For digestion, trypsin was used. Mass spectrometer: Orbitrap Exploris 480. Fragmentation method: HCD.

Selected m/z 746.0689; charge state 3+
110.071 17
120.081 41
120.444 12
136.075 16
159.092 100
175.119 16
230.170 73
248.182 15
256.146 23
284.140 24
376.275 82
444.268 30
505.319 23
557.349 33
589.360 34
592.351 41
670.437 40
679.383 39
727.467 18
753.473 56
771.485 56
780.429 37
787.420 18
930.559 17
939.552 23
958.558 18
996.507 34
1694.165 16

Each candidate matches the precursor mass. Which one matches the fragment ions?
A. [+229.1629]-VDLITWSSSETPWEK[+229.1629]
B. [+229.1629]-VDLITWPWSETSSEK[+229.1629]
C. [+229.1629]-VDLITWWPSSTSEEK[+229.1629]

B, which is [+229.1629]-VDLITWPWSETSSEK[+229.1629].

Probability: 99%
Identified fragments:
imm. W: 159.092
tag ion: 230.170
int(WP-CO): 256.146
int(WP): 284.140
y1: 376.275
b2: 444.268
y2: 505.319
b3: 557.349
y3: 592.351
b4: 670.437
y4: 679.383
b5-H2O: 753.473
b5: 771.485
y5: 780.429
b6-H2O: 939.552
y7: 996.507